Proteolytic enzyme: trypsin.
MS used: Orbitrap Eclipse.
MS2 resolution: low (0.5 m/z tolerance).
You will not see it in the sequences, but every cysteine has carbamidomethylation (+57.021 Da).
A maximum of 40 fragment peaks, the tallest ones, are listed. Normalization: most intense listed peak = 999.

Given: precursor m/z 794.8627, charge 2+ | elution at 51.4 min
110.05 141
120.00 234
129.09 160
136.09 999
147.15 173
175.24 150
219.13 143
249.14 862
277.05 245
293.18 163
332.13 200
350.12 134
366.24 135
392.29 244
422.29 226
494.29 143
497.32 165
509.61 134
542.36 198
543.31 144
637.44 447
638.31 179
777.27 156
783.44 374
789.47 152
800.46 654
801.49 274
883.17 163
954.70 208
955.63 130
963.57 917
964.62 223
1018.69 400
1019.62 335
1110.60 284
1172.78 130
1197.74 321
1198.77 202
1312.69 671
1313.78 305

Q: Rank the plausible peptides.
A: LYDSFYYSQSSTK (high, 99%)

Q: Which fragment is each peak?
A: 136.09: imm Y; 963.57: y8; 249.14: a2; 1312.69: y11; 800.46: y7; 637.44: y6; 783.44: y7-NH3; 1197.74: y10; 1313.78: y11 M+1; 1110.60: y9; 801.49: y7 M+1; 392.29: b3; 422.29: y4; 964.62: y8 M+1; 1198.77: y10 M+1; 638.31: y6 M+1; 147.15: y1; 789.47: b6